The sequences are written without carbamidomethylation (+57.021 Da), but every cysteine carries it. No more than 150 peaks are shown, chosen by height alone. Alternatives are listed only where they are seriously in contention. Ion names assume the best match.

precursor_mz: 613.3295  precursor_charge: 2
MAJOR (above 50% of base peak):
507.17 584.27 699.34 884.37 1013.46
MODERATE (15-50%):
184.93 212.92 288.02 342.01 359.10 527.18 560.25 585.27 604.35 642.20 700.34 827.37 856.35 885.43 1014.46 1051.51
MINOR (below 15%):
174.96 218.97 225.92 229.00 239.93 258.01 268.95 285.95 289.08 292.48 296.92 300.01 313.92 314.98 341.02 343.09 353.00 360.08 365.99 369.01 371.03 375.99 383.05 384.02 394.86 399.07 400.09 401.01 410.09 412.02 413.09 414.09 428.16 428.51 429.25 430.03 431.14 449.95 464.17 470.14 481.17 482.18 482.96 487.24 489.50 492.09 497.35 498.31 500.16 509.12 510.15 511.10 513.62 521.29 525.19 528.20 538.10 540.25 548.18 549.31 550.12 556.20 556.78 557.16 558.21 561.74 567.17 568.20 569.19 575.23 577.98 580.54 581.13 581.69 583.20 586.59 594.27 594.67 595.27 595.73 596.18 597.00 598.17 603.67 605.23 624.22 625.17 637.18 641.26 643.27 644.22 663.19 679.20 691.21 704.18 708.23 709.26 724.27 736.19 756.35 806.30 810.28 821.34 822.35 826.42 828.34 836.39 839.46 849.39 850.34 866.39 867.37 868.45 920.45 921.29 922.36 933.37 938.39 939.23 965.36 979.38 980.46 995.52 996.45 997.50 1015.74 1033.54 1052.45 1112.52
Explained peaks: y(5) = 584.27 | y(9) = 1013.46 | y(9)^2 = 507.17 | y(8) = 884.37 | y(6) = 699.34 | y(9) 13C = 1014.46 | b(6) = 642.20 | y(5) 13C = 585.27 | b(10) = 1051.51 | y(8) 13C = 885.43 | prec-18^2 = 604.35 | y(3) = 359.10 | y(6) 13C = 700.34 | b(5) = 527.18 | y(2) = 288.02 | y(7) = 827.37 | b(3) = 342.01 | b(10) 13C = 1052.45 | y(9)-18^2 = 498.31 | b(9) = 938.39 | b(8) = 867.37 | y(10)^2 = 556.78 | y(7) 13C = 828.34 | b(6) 13C = 643.27 | b(5)-17 = 510.15 | y(7)^2 = 414.09 | b(8) 13C = 868.45 | y(1) = 174.96 | b(5) 13C = 528.20 | y(3) 13C = 360.08 | b(4) = 399.07 | b(9) 13C = 939.23 | b(8)-17 = 850.34 | b(6)-17 = 625.17 | b(5)-18 = 509.12 | b(10)-18 = 1033.54 | b(5)-17 13C = 511.10
Interpretation: LVEGQDPQAIR (confidence 99%)
Modifications: none; Chemical formula: C52H88N16O18; Theoretical neutral mass: 1224.6463 Da; Share of listed intensity explained: 68%; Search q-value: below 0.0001; Measured neutral mass: 1224.644 Da; Stretches of unproven order: P7-Q8

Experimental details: Material from Rhizobium cf. leguminosarum was analysed. Recorded for this sample: material: whole cell lysate; treatment: sulfoquinovose. Digestion enzyme: trypsin. The spectra come from LTQ Orbitrap Elite, and fragmentation was by CID. The fragment scans are low resolution (about ±0.5 m/z).